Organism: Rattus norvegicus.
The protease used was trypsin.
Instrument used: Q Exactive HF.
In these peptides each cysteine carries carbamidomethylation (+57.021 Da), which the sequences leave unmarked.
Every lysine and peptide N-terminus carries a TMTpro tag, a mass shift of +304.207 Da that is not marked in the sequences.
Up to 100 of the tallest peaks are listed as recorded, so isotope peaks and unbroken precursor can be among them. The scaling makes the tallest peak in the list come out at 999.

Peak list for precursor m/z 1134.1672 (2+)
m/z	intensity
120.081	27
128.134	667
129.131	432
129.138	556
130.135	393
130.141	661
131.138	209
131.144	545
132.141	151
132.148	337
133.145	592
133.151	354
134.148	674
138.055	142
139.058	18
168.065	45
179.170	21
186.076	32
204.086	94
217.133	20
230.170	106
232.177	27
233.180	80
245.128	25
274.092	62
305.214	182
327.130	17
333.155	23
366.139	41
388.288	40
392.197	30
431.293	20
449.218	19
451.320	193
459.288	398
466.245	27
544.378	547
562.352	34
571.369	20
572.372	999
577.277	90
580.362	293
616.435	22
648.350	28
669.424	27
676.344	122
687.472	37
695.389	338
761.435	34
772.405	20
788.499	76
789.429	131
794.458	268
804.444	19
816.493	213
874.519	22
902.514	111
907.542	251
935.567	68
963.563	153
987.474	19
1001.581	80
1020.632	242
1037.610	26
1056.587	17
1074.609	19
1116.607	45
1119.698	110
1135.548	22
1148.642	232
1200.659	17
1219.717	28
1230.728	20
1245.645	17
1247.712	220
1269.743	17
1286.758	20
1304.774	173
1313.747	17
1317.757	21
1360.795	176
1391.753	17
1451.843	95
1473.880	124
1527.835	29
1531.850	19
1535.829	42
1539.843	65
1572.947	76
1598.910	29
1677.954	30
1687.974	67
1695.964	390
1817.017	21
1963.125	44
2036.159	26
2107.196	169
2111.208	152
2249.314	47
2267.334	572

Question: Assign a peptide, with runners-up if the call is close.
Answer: PGLPFFGQVLLVDEK (99%)

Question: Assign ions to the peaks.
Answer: 120.081 immonium F, 128.134 reporter, 129.131 reporter, 129.138 reporter, 130.135 reporter, 130.141 reporter, 131.138 reporter, 131.144 reporter, 132.141 reporter, 132.148 reporter, 133.145 reporter, 133.151 reporter, 134.148 reporter, 217.133 internal PF-CO, 245.128 internal PF, 305.214 whole tag, 333.155 internal FGQ, 392.197 internal PFF, 431.293 a2, 449.218 internal PFFG, 451.320 y1, 459.288 b2, 544.378 a3, 562.352 y2-H2O, 572.372 b3, 577.277 internal PFFGQ, 580.362 y2, 669.424 b4, 676.344 internal PFFGQV, 695.389 y3, 788.499 a5, 794.458 y4, 816.493 b5, 907.542 y5, 935.567 a6, 963.563 b6, 1020.632 y6, 1119.698 y7, 1148.642 b8, 1219.717 a9, 1230.728 y8-NH3, 1247.712 b9, 1286.758 y9-H2O, 1304.774 y9, 1360.795 b10, 1451.843 y10, 1473.880 b11, 1572.947 b12, 1598.910 y11, 1677.954 y12-H2O, 1687.974 b13, 1695.964 y12, 1817.017 b14, 2267.334 precursor

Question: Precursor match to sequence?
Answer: Theory gives m/z 1134.1684; the error is then -1.1 ppm.

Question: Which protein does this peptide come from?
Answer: Alpha-1-macroglobulin (A1m, Q63041), residues 360 to 374; number of other genes with the same peptide: 1.

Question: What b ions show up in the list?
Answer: b2, b3, b4, b5, b6, b8, b9, b10, b11, b12, b13 and b14.

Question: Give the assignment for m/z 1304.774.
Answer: The ion at m/z 1304.774 is y9, corresponding to the last 9 residues (GQVLLVDEK), charge 1+.